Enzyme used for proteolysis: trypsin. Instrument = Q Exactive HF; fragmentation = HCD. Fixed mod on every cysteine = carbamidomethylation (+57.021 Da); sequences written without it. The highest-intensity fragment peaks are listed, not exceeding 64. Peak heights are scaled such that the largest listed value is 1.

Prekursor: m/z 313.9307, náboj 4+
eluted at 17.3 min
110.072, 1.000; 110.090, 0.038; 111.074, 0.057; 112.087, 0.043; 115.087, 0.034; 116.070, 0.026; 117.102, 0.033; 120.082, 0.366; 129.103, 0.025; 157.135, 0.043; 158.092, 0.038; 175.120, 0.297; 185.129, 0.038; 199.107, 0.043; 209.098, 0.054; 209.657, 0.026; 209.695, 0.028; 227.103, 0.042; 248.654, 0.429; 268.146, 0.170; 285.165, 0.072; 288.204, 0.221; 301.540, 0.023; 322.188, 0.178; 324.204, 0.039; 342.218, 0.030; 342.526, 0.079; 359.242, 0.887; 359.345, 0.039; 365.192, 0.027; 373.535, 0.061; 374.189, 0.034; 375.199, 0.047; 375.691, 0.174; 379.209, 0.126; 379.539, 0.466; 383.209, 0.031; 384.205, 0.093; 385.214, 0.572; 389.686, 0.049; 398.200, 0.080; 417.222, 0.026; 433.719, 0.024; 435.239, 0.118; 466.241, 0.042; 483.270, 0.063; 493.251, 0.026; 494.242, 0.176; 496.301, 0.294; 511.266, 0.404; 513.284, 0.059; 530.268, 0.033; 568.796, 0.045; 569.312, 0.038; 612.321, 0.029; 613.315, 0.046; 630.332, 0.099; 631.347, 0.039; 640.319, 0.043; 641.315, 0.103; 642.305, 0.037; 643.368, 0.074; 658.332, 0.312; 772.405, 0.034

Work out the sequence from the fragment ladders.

The precursor ion at m/z 313.9307 carries charge 4+, so its neutral mass is 1251.694 Da.

y series | from C-terminus | start H2O + H+ (19.018):
y1 175.120: +156.102 = R
y2 288.204: +113.084 = L/I
y3 359.242: +71.038 = A
y4 496.301: +137.059 = H
y5 643.368: +147.067 = F
y6 772.405: +129.037 = E
MH+ exceeds the last y ion by 480.30, corresponding to a gap of unknown composition

Result: [gap 480.30]EFHALR, incomplete where a mass is shown. Mass does not tell L from I, so L stands for either.

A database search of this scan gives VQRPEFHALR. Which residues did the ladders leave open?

The gap of 480.30 is VQRP, calculated 480.281.
Peptide mass: 1251.684 Da (calculated).

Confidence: 99%
Assignments: immonium H at 110.072, y3 at 359.242, y9(3+) at 385.214, y4(2+) at 248.654, internal QRPE at 511.266, immonium F at 120.082, y1 at 175.120, y4 at 496.301, y2 at 288.204, y5(2+) at 322.188, b6(2+) at 379.209, y7(2+) at 435.239, y8(3+) at 342.526, y5 at 643.368, y8(2+) at 513.284, immonium H+i at 111.074, y9-NH3(2+) at 568.796, internal PE-CO at 199.107, immonium R-NH3 at 112.087, internal AL-CO at 157.135, internal PE at 227.103, internal AL at 185.129, y1-NH3 at 158.092, y6 at 772.405, y3-NH3 at 342.218